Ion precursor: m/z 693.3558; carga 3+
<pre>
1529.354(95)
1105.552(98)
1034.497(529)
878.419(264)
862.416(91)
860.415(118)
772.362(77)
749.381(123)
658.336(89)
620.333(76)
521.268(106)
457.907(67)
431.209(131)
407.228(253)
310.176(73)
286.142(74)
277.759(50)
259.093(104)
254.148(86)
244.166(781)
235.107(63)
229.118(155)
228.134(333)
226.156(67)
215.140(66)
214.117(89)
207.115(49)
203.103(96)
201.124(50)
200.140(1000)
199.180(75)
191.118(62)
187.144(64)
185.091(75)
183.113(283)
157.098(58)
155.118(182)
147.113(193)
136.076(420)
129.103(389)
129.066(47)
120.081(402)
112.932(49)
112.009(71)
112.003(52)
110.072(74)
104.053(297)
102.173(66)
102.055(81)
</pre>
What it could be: {"NITTIDMALAGVEEVNYPK": "99%"}
Chemical formula: C91H148N22O31S
Theoretical neutral mass: 2077.0402 Da
Precursor error: +2.6 ppm
Cleavages seen: 12 of 18
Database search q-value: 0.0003
Fragment ions:
  102.055 immonium E
  104.053 immonium M
  129.066 internal-AG
  129.103 y1-H2O
  136.076 immonium Y
  147.113 y1
  157.098 internal-GV
  185.091 internal-TT-H2O
  187.144 internal-IT-CO
  200.140 a2
  201.124 internal-ID-CO
  203.103 internal-TT
  214.117 internal-VN
  215.140 internal-IT
  226.156 y2-H2O
  228.134 b2
  229.118 internal-ID
  244.166 y2
  259.093 internal-EE
  407.228 y3
  431.209 y7-NH3^2
  521.268 y4
  620.333 y5
  658.336 b6
  749.381 y6
  772.362 b7-NH3
  860.415 b8
  878.419 y7
  1034.497 y9
  1105.552 y10

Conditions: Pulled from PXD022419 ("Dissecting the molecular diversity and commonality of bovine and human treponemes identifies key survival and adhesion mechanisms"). Sample details: organism: Treponema pedis; material: cell pellet. The sample was digested using trypsin. Spectra from Q Exactive.